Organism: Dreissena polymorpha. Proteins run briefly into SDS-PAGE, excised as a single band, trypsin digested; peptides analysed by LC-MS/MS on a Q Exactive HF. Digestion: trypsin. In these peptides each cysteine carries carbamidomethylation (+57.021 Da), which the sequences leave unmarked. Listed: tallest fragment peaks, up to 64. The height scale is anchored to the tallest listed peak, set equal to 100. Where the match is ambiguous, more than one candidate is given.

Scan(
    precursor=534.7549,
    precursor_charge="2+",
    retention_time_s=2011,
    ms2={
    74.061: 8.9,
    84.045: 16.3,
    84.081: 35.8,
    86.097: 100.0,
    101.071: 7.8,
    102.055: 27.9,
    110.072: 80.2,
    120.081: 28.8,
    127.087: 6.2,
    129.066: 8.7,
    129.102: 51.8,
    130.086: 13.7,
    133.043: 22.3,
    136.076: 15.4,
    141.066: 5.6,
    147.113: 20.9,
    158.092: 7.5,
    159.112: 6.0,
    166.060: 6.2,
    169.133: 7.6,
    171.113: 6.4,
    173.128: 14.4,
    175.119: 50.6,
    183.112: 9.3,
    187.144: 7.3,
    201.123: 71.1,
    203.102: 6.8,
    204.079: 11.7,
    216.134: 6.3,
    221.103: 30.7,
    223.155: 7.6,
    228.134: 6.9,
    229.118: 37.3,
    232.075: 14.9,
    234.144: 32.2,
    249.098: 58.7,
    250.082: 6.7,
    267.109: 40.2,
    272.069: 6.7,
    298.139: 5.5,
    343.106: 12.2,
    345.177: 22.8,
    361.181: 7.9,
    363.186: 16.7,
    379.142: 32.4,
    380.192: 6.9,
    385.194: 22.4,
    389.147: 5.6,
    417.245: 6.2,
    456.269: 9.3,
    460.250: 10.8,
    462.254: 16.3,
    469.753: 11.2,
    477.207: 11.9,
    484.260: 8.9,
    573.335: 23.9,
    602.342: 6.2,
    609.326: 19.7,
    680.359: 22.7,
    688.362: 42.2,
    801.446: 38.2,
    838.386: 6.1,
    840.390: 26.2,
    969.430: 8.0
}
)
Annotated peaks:
* 201.123 = a2+
* 129.102 = y1-H2O+
* 229.118 = b2+
* 84.081 = immonium K-NH3
* 379.142 = int(CAF)
* 234.144 = y2+
* 120.081 = immonium F
* 102.055 = immonium E
* 840.390 = y7+
* 345.177 = y3-H2O+
* 680.359 = y6+
* 133.043 = immonium C(cam)
* 147.113 = y1+
* 609.326 = y5+
* 363.186 = y3+
* 84.045 = immonium E-H2O
* 462.254 = y4+
* 130.086 = y1-NH3+
* 969.430 = y8+
* 216.134 = y2-H2O+
* 389.147 = b3+
Suggested sequence: VECAFVESK
Conf.: very strong
Mods: only the fixed ones
Precursor error: -0.5 ppm
Explained intensity: 41%
Bonds covered: 8 of 8
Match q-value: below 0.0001
Source protein: Malate dehydrogenase (DPMN_015917, A0A9D4S426)
Organism: Dreissena polymorpha